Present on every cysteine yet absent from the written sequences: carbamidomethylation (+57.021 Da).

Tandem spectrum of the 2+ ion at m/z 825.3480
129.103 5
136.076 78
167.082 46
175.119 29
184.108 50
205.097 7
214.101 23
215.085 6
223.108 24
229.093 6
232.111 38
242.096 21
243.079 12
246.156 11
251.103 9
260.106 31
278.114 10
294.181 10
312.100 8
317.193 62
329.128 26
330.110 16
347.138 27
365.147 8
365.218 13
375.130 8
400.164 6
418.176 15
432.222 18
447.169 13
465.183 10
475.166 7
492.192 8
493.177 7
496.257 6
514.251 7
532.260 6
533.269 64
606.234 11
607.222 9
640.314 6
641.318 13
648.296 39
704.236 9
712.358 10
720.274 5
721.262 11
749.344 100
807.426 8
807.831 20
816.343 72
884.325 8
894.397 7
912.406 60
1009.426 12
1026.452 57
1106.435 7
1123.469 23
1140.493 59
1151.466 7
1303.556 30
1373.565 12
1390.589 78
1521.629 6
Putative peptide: QMSYNNYTDTDAAR (0.99)
Mods: none
Theoretical neutral mass: 1648.6787 Da
Precursor error: +1.6 ppm
Intensity explained: 77%
Bond coverage: 13 of 13
Fragment annotation: 175.119 -> y(1); 246.156 -> y(2); 317.193 -> y(3); 432.222 -> y(4); 533.269 -> y(5); 648.296 -> y(6); 749.344 -> y(7); 912.406 -> y(8); 1026.452 -> y(9); 1140.493 -> y(10); 1303.556 -> y(11); 1390.589 -> y(12); 1521.629 -> y(13); 260.106 -> b(2); 347.138 -> b(3); 894.397 -> y(8)-H2O; 1009.426 -> y(9)-NH3; 1123.469 -> y(10)-NH3; 1373.565 -> y(12)-NH3; 242.096 -> b(2)-H2O; 243.079 -> b(2)-NH3; 329.128 -> b(3)-H2O; 330.110 -> b(3)-NH3; 492.192 -> b(4)-H2O; 493.177 -> b(4)-NH3; 606.234 -> b(5)-H2O; 607.222 -> b(5)-NH3; 720.274 -> b(6)-H2O; 721.262 -> b(6)-NH3; 884.325 -> b(7)-NH3; 232.111 -> a(2); 816.343 -> parent-H2O^2+; 223.108 -> internal SY-CO; 229.093 -> internal NN; 251.103 -> internal SY; 278.114 -> internal YN; 365.147 -> internal SYN; 136.076 -> immonium Y

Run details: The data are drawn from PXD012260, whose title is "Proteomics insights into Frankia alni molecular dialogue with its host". Species sampled: Frankia alni ACN14a. Sample details: strain: ACN14a. Proteins were digested with trypsin. Mass spectrometer: Q Exactive.